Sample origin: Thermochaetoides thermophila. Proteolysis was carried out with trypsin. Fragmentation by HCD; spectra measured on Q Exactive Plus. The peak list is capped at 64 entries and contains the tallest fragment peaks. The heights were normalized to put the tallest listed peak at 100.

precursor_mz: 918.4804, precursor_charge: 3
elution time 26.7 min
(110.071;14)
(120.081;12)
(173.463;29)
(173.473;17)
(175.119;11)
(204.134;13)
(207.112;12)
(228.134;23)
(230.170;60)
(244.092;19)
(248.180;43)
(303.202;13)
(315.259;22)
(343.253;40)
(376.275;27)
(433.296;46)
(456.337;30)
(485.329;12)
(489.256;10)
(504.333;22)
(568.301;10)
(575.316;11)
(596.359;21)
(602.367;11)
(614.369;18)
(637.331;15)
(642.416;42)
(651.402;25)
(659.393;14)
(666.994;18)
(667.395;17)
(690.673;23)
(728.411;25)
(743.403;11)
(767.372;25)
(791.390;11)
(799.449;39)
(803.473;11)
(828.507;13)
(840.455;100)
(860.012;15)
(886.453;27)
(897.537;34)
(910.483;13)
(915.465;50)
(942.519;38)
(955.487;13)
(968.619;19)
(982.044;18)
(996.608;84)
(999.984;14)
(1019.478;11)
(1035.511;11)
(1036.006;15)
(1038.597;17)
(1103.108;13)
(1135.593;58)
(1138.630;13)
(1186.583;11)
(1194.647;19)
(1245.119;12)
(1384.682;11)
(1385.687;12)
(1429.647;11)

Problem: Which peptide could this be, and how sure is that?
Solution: SFNEAELEDLK[+229.1629]LPGANEAYGK[+229.1629] (confidence 99%)

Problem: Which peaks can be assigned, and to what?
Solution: immonium F (120.08) | a2 (207.11) | tag ion (230.17) | y1 (376.28) | y2 (433.30) | y9²⁺ (568.30) | y3 (596.36) | y4 (667.40) | y11²⁺ (803.47) | y19³⁺ (840.46) | y12²⁺ (860.01) | y6 (910.48) | y14²⁺ (982.04) | b17-NH3²⁺ (1035.51) | b17-NH3²⁺+i (1036.01) | y15²⁺ (1038.60) | y16²⁺ (1103.11) | y9 (1135.59) | y17²⁺ (1138.63) | y18-NH3²⁺ (1194.65)